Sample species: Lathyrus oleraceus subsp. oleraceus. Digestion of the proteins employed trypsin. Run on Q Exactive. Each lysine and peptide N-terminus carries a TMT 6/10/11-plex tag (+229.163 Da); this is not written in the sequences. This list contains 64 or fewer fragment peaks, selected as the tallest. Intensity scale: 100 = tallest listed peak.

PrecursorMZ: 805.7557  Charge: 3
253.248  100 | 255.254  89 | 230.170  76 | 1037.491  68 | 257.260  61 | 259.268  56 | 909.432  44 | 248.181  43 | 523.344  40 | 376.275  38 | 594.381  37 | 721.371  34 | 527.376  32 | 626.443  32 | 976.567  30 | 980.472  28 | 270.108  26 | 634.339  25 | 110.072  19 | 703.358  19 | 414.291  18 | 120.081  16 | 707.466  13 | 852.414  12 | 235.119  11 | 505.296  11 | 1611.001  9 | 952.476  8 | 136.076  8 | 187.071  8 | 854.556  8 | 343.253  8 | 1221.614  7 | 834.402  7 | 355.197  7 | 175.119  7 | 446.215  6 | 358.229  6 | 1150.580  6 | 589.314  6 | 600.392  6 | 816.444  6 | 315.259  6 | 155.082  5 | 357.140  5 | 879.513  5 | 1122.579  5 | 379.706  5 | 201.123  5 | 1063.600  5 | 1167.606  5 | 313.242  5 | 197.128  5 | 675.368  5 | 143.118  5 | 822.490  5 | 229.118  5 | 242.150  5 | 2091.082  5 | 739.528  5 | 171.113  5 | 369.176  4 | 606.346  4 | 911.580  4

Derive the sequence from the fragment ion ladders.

The precursor sits at m/z 805.7557 with charge 3+, so the neutral mass is 2414.245 Da.

y ladder, read from the C-terminal end, beginning with water plus a proton (19.018):
y1 376.275: +357.257 = K(+229.16)
y2 523.344: +147.069 = F
y3 594.381: +71.037 = A
y4 707.466: +113.085 = L/I
y5 822.490: +115.024 = D
y6 879.513: +57.023 = G
y7 976.567: +97.054 = P
y8 1063.600: +87.033 = S
MH+ exceeds the last y ion by 1351.65, corresponding to a gap (residues unknown)

b ladder, starting at 1.007 for a proton, read from the N-terminus:
b? 358.229: +357.222 = possibly Q, or A + G, after taking off the terminal +229.16 (order not shown)
b? 505.296: +147.067 = F
b? 634.339: +129.043 = E
b? 721.371: +87.032 = S
b? 852.414: +131.043 = M
b? 909.432: +57.018 = G
b? 980.472: +71.040 = A
b? 1037.491: +57.019 = G
b? 1150.580: +113.089 = L/I
b? 1221.614: +71.034 = A

Joining the ladders at b 1221.614 and y 1063.600: 131.05 = M

Together the steps give <gap 357.222>FESMGAGLAMSPGDLAFK, with each open stretch written as its mass. Leu and Ile weigh the same, so both are written L.

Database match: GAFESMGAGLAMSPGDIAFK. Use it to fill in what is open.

[TMT6plex]-GA accounts for the 357.222 gap (calc. 357.222).
The peptide's calculated mass is 2414.238 Da.

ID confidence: confident
Assigned peaks: 230.170 = whole tag; 1037.491 = b9; 909.432 = b7; 523.344 = y2; 376.275 = y1; 594.381 = y3; 721.371 = b5; 976.567 = y7; 980.472 = b8; 270.108 = internal-PGD; 634.339 = b4; 703.358 = b5-H2O; 120.081 = Imm-F; 707.466 = y4; 852.414 = b6; 505.296 = b3; 952.476 = a8; 1221.614 = b11; 834.402 = b6-H2O; 358.229 = b2; 1150.580 = b10; 589.314 = y9-NH3^2; 357.140 = internal-SPGD; 879.513 = y6; 1122.579 = a10; 1063.600 = y8; 822.490 = y5; 242.150 = internal-AGL; 606.346 = a4